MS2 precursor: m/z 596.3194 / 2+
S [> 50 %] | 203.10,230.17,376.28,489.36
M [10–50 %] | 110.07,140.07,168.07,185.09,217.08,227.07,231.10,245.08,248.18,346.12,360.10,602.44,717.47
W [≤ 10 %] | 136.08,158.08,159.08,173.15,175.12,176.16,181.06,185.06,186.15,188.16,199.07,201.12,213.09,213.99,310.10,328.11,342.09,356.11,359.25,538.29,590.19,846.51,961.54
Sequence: TEDEDIIK(+229.16)
Reliability: secure, 99%
Competing matches: -
Modifications: a TMT 6/10/11-plex tag on K8 | Precursor mass error: +0.8 ppm | Matched intensity: 76% | Backbone bonds with an ion: 6 of 7 | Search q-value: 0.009 | Neutral mass: 1190.624 Da | Residues whose order the peaks leave open: T1-E2
Ion assignments: 376.28 = y1; 489.36 = y2; 602.44 = y3; 717.47 = y4; 846.51 = y5; 961.54 = y6; 231.10 = b2; 346.12 = b3; 590.19 = b5; 359.25 = y1-NH3; 213.09 = b2-H2O; 328.11 = b3-H2O; 203.10 = a2; 217.08 = int ED-CO; 227.07 = int ED-H2O; 245.08 = int ED; 342.09 = int DED-H2O; 360.10 = int DED; 230.17 = whole tag

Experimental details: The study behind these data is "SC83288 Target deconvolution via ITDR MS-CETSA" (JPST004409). This sample is of Plasmodium falciparum origin. Protease for the digest: trypsin. Spectra were acquired by HCD fragmentation; the instrument was Q Exactive.